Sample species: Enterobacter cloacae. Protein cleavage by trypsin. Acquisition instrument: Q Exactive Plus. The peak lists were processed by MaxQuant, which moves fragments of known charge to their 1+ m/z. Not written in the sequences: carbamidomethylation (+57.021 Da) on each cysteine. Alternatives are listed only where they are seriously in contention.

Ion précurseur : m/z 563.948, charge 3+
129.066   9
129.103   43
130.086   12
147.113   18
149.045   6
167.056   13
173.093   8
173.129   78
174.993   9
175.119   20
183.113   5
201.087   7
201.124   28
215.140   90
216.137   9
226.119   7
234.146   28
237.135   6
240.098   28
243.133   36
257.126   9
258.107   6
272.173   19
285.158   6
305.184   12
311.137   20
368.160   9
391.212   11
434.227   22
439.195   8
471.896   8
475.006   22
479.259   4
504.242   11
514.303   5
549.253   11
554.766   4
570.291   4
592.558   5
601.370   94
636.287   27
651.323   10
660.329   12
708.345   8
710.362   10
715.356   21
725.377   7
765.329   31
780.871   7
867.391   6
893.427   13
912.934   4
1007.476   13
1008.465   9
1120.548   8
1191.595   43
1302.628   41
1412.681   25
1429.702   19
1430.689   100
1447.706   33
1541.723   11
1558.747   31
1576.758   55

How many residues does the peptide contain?
Residue count: 15.

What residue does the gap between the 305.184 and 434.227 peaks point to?
The separation is 129.043, consistent with glutamate (E) at residue mass 129.043.

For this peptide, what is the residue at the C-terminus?
K, lysine.

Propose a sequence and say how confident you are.
LEQQALNKESDEASK
Est. probability: 99%

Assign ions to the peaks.
mz,ion
147.11,y1
234.15,y2
305.18,y3
434.23,y4
549.25,y5
636.29,y6
765.33,y7
893.43,y8
1007.48,y9
504.24,y9++
1120.55,y10
1191.60,y11
660.33,y12++
1447.71,y13
1576.76,y14
243.13,b2
570.29,b5
129.10,y1-H2O
130.09,y1-NH3
216.14,y2-H2O
1302.63,y12-NH3
651.32,y12-H2O++
1429.70,y13-H2O
1430.69,y13-NH3
715.36,y13-H2O++
1558.75,y14-H2O
215.14,a2
173.09,internal EA-CO
201.09,internal EA
257.13,internal QQ

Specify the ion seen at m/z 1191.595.
Peak m/z 1191.595 -> y11: the last 11 residues (ALNKESDEASK), charge 1+.